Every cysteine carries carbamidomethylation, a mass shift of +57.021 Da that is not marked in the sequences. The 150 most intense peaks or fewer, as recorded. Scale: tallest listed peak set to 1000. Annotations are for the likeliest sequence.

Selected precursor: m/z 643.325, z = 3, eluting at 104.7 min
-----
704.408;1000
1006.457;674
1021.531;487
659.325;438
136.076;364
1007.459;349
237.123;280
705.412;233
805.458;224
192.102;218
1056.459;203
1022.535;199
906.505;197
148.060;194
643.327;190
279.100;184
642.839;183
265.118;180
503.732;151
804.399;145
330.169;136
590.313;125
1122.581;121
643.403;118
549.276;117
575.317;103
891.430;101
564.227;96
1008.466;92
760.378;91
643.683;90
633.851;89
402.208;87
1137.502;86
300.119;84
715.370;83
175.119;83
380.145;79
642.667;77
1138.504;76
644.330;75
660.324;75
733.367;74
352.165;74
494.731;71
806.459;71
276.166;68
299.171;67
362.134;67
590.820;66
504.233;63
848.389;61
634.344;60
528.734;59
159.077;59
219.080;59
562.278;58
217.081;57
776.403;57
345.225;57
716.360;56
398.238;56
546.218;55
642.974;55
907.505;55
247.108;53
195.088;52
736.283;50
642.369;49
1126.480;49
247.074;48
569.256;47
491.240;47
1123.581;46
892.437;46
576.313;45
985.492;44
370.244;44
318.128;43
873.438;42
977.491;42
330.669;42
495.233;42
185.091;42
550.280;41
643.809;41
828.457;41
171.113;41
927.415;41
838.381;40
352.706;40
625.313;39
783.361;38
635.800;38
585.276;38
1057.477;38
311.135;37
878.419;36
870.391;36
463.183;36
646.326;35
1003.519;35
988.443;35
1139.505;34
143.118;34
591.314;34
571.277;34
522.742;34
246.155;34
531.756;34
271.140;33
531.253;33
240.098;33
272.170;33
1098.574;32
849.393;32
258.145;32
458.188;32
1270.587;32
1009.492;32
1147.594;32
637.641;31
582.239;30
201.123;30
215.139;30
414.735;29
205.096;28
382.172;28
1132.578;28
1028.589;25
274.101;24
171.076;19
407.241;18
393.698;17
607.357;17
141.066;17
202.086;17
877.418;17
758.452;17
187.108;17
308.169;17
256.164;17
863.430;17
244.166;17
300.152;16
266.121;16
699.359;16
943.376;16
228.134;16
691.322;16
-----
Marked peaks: no assignments
Call: unidentified

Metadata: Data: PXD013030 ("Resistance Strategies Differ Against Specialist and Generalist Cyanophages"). Sample conditions: organism: Synechococcus; treatment: cyanophage infection. Digest: trypsin. Which instrument and fragmentation? Q Exactive and HCD.